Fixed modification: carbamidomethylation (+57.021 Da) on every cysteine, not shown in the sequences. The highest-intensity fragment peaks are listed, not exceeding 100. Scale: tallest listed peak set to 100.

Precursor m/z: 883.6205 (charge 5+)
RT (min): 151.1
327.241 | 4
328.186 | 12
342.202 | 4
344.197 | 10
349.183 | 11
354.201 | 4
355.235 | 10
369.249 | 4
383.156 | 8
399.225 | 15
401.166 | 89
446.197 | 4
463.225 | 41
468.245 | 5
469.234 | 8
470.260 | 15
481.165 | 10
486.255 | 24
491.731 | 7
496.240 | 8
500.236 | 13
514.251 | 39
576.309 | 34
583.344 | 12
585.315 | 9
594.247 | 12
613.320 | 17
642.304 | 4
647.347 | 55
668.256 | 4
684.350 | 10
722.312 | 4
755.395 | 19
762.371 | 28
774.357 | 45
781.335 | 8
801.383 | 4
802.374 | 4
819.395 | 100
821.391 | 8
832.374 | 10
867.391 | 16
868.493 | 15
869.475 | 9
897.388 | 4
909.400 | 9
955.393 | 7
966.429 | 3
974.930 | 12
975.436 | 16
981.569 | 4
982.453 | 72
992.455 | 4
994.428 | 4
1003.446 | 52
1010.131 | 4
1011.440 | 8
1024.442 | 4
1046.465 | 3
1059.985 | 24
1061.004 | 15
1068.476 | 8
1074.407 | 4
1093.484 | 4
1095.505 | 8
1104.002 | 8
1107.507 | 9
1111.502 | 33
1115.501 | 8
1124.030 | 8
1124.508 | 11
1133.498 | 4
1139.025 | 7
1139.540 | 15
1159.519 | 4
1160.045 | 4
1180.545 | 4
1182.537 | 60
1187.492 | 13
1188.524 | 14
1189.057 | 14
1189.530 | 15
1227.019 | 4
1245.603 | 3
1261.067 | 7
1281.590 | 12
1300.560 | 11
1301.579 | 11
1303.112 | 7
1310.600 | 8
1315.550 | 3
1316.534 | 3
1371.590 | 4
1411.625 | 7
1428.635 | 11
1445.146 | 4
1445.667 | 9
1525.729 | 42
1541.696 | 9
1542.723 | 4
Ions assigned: none made
Suggested sequence: none found

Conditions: Sample organism: Streptococcus mutans serotype C. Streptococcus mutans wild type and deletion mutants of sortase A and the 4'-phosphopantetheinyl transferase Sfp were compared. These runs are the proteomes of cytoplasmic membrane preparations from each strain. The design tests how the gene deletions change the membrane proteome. The peptides result from digestion with trypsin. The experiment used Q Exactive HF as its mass spectrometer.